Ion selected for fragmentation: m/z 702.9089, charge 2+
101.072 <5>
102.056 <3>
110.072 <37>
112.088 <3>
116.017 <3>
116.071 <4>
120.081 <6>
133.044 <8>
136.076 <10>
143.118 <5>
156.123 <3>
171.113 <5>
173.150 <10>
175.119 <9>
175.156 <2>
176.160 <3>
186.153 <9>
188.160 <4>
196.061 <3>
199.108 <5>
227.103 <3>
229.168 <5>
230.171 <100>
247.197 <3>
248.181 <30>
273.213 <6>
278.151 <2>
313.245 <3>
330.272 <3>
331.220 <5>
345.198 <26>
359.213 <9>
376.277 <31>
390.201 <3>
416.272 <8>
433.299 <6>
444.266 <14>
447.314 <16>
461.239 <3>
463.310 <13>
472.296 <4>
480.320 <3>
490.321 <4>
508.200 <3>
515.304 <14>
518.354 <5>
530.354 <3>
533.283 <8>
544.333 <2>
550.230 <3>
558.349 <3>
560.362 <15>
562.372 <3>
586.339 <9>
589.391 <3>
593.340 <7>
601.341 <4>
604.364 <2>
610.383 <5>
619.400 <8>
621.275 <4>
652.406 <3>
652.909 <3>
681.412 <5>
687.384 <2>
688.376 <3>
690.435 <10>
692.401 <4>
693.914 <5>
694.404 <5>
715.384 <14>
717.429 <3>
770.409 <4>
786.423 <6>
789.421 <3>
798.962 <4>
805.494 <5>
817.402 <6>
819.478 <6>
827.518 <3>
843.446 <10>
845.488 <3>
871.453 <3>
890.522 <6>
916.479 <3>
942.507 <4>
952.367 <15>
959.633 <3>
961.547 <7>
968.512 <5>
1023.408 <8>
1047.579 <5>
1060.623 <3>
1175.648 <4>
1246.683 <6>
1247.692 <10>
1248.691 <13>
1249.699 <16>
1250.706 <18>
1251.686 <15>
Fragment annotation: 376.277 is y1, 463.310 is y2, 562.372 is y3, 619.400 is y4, 690.435 is y5, 819.478 is y6, 890.522 is y7, 961.547 is y8, 1060.623 is y9, 345.198 is b1, 444.266 is b2, 515.304 is b3, 586.339 is b4, 715.384 is b5, 786.423 is b6, 843.446 is b7, 942.507 is b8, 416.272 is a2, 558.349 is a4, 687.384 is a5, 694.404 is p-NH3 2+, 102.056 is imm(E), 230.171 is tag ion
Proposed sequence: [TMT6plex]-DVAAEAGVSK[TMT6plex]
Assignment confidence: 0.99
Modified residues: a TMT 6/10/11-plex tag on the N-terminus and a TMT 6/10/11-plex tag on K10; Molecular formula: C55[13C]8H107N13[15N]2O20; Calculated monoisotopic mass: 1403.8026 Da; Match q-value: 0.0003; From protein: Cartilage acidic protein 1 (CRTAC1, A0A8C0Z756); Order taken from the database: none

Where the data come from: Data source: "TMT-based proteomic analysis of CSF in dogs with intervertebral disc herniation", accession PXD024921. Sample organism: Canis lupus familiaris. Conditions of this sample: material: cerebrospinal fluid; multiplexed groups: intervertebral disc herniation and healthy control, with pooled internal standard. Digestion: trypsin. Acquisition instrument: Q Exactive Plus.